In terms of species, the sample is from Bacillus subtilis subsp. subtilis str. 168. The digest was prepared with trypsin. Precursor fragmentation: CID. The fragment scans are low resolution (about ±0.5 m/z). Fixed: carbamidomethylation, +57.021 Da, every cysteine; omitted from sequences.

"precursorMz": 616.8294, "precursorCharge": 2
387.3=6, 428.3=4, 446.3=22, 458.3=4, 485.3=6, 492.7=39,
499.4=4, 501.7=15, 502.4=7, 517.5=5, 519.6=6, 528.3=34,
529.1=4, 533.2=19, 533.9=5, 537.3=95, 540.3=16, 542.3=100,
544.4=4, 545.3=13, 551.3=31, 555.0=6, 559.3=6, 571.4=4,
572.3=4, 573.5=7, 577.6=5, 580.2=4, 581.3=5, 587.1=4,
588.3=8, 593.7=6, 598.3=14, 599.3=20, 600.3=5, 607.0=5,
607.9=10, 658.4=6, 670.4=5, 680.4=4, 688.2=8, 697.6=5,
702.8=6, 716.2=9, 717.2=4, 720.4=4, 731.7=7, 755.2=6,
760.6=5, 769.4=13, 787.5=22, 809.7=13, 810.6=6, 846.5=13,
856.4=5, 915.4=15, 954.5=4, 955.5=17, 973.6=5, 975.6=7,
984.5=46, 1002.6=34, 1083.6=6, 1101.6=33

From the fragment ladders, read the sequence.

The precursor at m/z 616.8294 with charge 2+ has a neutral mass of 1231.644 Da.

y series, read from the C-terminus, starting from water plus a proton (19.018):
y? 446.3: +427.3 = an unresolved gap
y? 545.3: +99.0 = V
y? 846.5: +301.2 = a gap (could be D + W, in either order)
y? 975.6: +129.1 = E
MH+ exceeds the last y ion by 257.1, corresponding to a gap (could be A + W, or C(+57.02) + P, or E + K/Q, or R + T, in either order)

Series: b; read from: N-terminus; start: a proton (1.007):
b? 387.3: +386.3 = an unresolved gap
b? 502.4: +115.1 = D
b? 688.2: +185.8 = W
b? 787.5: +99.3 = V
b? 915.4: +127.9 = K/Q
b? 1002.6: +87.2 = S
b? 1101.6: +99.0 = V
From the end of the b ladder to the whole peptide (MH+, less water): 113.0 = L/I

Sequence with mass gaps: <257.1>EDWV(K/Q)SVL. Leu and Ile weigh the same, so both are written L.

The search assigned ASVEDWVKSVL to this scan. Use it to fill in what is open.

ASV accounts for the 257.1 gap (calc. 257.138).
The peptide's calculated mass is 1231.645 Da.

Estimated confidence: near certain
Identified fragments: 984.5 -> b9-H2O | 1002.6 -> b9 | 1101.6 -> b10 | 551.3 -> b10++ | 787.5 -> b7 | 446.3 -> y4 | 915.4 -> b8 | 846.5 -> y7 | 769.4 -> b7-H2O | 545.3 -> y5 | 607.9 -> parent-H2O++ | 688.2 -> b6 | 502.4 -> b5 | 975.6 -> y8 | 387.3 -> b4 | 1083.6 -> b10-H2O | 670.4 -> b6-H2O | 428.3 -> y4-H2O